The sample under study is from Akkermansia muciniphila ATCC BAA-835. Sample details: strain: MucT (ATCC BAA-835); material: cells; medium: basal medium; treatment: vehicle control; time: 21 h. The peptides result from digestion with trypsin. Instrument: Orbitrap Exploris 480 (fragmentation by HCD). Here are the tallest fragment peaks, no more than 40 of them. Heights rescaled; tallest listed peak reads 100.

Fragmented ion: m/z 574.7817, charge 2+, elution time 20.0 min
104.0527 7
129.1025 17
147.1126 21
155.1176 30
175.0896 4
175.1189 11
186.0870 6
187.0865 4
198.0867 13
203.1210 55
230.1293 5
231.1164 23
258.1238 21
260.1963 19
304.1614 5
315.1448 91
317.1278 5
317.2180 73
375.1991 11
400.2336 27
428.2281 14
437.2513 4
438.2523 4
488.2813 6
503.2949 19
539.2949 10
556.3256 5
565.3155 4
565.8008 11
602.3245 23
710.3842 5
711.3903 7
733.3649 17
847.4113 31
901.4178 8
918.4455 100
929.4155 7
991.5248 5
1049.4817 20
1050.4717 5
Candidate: VMANMNIAER
Certainty: almost certain, 99%
Mods: none | Calculated mass: 1147.5478 Da | Matched intensity: 43% | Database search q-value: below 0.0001 | From protein: Type II secretion system protein E (Amuc_1585, B2ULL8) | Residues the ladder does not order: none
Ions assigned:
104.0527 M immonium
175.1189 y1
186.0870 internal-AN
203.1210 a2
231.1164 b2
304.1614 y2
317.1278 internal-MAN
375.1991 y3
488.2813 y4
602.3245 y5
733.3649 y6
847.4113 y7
901.4178 y8-NH3
918.4455 y8
1049.4817 y9